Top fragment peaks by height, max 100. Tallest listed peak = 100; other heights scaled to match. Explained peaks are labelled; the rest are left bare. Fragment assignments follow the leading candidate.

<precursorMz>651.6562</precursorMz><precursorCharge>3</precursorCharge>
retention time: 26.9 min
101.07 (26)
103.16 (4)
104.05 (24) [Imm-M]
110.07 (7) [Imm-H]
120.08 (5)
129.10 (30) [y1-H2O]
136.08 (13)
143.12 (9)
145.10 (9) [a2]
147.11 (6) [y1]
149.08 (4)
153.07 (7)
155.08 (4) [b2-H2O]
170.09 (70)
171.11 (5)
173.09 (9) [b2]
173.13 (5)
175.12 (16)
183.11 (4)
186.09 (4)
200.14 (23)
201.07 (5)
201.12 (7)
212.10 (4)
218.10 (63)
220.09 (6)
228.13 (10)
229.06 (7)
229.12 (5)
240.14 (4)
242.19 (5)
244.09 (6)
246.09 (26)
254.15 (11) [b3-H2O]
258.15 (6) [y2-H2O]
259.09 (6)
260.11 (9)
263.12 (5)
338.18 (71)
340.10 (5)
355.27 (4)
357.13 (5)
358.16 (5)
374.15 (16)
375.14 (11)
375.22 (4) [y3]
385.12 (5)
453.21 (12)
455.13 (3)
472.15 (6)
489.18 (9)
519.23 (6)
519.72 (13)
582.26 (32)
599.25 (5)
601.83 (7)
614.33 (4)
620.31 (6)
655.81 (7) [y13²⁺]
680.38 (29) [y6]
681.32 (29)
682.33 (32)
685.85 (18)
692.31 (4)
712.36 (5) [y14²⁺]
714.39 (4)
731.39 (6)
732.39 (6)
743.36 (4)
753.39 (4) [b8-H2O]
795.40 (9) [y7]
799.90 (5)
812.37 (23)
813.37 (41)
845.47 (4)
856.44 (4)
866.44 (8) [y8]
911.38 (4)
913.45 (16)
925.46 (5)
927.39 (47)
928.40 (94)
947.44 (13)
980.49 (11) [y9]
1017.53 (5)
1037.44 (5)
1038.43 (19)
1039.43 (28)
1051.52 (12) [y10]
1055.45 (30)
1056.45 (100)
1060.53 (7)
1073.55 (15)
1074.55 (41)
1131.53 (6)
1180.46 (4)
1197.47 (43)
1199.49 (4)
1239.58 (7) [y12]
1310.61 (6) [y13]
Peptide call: ATVEEIAGMANADPAHVEK
Probability: 90%
PTMs: none; Formula: C82H133N23O30S; Mass error: +8.1 ppm; Intensity explained: 14%; Bonds covered: 11 of 18; Protein: RNA polymerase sigma-54 factor (rpoN, A0A4P6HLL3); Location: 161-179; Residues whose order the peaks leave open: A1-T2, V3-E5, G8-M9, P14-H16, V17-E18

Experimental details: Sample details: material: cells; genotype: wild type; treatment: electron donor: methanol; dose: 20 mM; medium: sulfate basal medium with cobalt and vitamin B12; time: mid-exponential phase. The proteins had been digested by trypsin. The fragmentation method was HCD, and the measurements were made on Orbitrap Exploris 480.